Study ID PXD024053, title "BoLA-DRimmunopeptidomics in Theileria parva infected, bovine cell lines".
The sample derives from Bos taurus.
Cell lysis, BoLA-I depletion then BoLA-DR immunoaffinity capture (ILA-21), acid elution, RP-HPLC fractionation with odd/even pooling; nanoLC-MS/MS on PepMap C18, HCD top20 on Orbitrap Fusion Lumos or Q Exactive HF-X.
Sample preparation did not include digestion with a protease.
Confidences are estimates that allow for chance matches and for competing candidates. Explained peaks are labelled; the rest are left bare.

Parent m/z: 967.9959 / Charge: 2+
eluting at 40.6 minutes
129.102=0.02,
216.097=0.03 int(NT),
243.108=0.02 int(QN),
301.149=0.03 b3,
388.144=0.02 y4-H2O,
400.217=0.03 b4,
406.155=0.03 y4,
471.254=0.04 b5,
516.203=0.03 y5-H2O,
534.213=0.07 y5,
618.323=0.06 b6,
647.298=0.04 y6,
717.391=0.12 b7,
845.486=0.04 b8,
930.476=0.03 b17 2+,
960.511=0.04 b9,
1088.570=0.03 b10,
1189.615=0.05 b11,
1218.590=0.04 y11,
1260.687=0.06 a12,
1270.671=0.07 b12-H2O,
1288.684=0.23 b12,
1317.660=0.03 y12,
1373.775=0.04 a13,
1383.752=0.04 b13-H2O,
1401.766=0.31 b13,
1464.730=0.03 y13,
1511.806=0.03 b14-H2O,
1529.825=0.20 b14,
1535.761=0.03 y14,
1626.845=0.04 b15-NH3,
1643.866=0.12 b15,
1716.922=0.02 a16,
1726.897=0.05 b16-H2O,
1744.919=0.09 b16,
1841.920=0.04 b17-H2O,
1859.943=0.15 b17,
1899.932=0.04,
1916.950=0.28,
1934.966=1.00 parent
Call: KGDVAFVKDQTVIQNTDG, probability 99%
Modified residues: none
Formula: C83H135N23O30
Share of listed intensity explained: 91%
Cleavages seen: 15 of 17
From protein: Serotransferrin (TF, Q29443)
Position in protein: 553-570